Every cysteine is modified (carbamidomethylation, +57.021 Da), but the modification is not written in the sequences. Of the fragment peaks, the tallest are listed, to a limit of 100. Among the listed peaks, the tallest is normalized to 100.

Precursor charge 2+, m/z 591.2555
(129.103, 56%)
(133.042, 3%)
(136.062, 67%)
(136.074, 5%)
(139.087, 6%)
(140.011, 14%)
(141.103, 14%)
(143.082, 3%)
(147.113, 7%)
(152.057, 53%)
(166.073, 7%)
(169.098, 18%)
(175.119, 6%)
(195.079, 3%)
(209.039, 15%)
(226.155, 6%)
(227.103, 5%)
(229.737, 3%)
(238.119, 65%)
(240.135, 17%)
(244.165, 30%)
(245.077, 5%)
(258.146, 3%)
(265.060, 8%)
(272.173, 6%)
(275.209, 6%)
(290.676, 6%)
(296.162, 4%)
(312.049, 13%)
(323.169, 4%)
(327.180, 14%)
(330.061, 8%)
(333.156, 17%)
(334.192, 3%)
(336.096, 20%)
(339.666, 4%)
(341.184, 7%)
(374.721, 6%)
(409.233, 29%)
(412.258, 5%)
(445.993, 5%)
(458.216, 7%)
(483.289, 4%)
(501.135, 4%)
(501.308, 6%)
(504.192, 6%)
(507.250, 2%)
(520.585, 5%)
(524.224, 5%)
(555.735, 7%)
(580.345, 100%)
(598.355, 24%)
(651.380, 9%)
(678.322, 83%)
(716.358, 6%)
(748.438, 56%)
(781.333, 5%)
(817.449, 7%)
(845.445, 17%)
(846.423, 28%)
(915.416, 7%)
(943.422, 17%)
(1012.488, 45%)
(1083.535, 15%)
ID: APS[Phospho]PAPAVS[Phospho]PK, probability 0.99
PTMs: phosphorylation on S3 and phosphorylation on S9
Chemical formula: C46H78N12O20P2
Precursor error: +2.9 ppm
Share of listed intensity explained: 58%
Organism: Mus musculus
Neutral mass: 1180.496 Da
Order taken from the database: P4-A5, P6-S9
Explained peaks: y1 (147.113); y2 (244.165); y6 (678.322); y6 2+ (339.666); y8 (846.423); y10 2+ (555.735); b2 (169.098); b3 (336.096); b5 (504.192); y1-H2O (129.103); y2-H2O (226.155); y4-H3PO4 (412.258); y5-H3PO4 (483.289); y6-H3PO4 (580.345); y6-H3PO4 2+ (290.676); y7-H3PO4 (651.380); y8-H3PO4 (748.438); y8-H3PO4 2+ (374.721); y9-H3PO4 2+ (458.216); y10-H3PO4 (1012.488); b3-H3PO4 (238.119); a2 (141.103); internal APA (240.135); internal PS[Phospho] (265.060)

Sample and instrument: Sample origin: Mus musculus. Proteins were subjected to digestion with trypsin. MS used: Q Exactive HF.